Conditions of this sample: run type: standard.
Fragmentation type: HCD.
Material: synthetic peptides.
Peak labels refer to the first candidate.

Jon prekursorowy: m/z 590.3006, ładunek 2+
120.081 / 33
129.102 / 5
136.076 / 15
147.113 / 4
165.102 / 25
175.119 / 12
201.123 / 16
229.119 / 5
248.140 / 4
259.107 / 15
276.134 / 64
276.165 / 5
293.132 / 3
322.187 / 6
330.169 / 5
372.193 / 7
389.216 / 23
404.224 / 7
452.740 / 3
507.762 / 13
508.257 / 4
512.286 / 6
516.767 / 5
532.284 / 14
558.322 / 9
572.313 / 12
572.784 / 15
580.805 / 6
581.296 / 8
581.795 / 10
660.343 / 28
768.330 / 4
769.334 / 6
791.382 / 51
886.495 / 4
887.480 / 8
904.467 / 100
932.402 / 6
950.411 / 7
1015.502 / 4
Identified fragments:
175.119,y1 +R
276.165,y2 +T
404.224,y3 +Q
532.284,y4 +Q
660.343,y5 +Q
791.382,y6 +M
904.467,y7 +L
452.740,y7^2+
516.767,y8^2+ +Q
276.134,b2 +FQ
389.216,b3 +L
1015.502,y8-17
507.762,y8-18^2+
508.257,y8-17^2+
259.107,b2-17
372.193,b3-17
248.140,a2
581.296,precursor-18^2+
120.081,immonium F
581.795,precursor-18^2+ isotope
Interpretation: FQLMQQQTR
Confidence: confident
Modifications: none
Chemical formula: C50H82N16O15S
Theoretical neutral mass: 1178.5866 Da
Intensity explained: 71%